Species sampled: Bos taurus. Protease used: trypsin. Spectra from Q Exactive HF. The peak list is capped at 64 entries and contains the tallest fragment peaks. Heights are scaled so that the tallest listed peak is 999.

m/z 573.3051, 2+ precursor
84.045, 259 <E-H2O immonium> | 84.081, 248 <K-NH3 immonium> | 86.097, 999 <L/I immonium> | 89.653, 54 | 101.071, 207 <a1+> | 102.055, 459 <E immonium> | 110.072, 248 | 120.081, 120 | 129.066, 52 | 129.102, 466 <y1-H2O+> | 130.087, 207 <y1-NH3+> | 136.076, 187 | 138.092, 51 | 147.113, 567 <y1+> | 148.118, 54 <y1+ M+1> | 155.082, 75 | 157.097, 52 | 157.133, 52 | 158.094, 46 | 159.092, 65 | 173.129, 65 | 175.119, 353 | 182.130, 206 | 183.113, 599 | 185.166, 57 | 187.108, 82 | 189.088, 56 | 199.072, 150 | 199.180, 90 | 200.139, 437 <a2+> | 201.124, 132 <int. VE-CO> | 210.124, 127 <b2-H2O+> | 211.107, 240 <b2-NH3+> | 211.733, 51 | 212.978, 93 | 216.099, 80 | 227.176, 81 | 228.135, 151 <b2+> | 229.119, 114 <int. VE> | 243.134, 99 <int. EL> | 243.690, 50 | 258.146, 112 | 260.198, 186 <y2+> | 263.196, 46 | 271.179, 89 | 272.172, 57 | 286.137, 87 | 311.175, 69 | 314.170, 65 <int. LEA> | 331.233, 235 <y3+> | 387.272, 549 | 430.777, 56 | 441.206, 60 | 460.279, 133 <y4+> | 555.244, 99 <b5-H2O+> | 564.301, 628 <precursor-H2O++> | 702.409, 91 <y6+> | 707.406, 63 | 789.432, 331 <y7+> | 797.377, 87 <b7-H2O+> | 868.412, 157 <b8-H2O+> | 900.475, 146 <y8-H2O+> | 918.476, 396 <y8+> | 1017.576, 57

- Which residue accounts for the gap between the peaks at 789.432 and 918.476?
  With a residue mass of 129.043, glutamate (E) matches the gap of 129.044.

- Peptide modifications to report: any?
  No modifications to list.

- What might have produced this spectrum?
  QVESELEALK 0.99

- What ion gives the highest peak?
  For m/z 86.097, the assignment is L/I immonium: the immonium ion of leucine or isoleucine.

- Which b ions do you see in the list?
  b2.

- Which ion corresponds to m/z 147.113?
  The m/z 147.113 peak is y1+, meaning the last residue (K), charge 1+.